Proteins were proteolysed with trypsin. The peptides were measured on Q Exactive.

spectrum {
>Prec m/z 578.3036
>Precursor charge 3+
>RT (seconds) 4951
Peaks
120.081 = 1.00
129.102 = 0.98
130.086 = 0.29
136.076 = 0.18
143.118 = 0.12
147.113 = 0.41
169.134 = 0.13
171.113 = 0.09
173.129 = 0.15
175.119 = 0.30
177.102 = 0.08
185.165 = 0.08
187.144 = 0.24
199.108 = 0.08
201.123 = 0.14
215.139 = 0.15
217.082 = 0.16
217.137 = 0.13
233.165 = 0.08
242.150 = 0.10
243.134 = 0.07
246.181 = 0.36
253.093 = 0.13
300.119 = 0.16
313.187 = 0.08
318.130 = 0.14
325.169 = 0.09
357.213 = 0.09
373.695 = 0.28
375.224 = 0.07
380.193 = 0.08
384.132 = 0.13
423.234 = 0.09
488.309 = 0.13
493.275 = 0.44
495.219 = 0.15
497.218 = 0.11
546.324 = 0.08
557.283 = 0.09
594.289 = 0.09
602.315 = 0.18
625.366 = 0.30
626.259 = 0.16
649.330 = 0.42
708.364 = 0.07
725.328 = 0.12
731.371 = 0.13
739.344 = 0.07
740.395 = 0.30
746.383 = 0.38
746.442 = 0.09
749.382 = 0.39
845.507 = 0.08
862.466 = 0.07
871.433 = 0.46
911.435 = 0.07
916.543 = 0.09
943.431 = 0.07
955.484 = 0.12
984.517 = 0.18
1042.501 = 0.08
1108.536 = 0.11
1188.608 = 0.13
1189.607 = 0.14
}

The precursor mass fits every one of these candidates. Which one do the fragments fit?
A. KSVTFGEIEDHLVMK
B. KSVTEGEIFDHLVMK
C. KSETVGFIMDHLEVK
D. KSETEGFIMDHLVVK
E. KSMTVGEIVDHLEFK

KSETVGFIMDHLEVK, choice C. Count of matched b and y ions: 6 for A, 4 for B, 14 for C, 3 for D and 1 for E.

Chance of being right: 99%
Assigned peaks:
120.081  imm. F
129.102  y1-H2O
130.086  y1-NH3
147.113  y1
173.129  TV-CO internal
199.108  b2-NH3
201.123  TV internal
215.139  LE-CO internal
217.082  SE internal
243.134  LE internal
246.181  y2
253.093  DH internal
300.119  SET-H2O internal
313.187  y5²⁺
318.130  SET internal
357.213  y3-H2O
375.224  y3
380.193  HLE internal
384.132  MDH internal
488.309  y4
495.219  DHLE internal
497.218  IMDH internal
602.315  b6
625.366  y5
731.371  b7-H2O
740.395  y6
749.382  b7
862.466  b8
871.433  y7
984.517  y8
1108.536  b10
1188.608  y10
1189.607  y10 iso1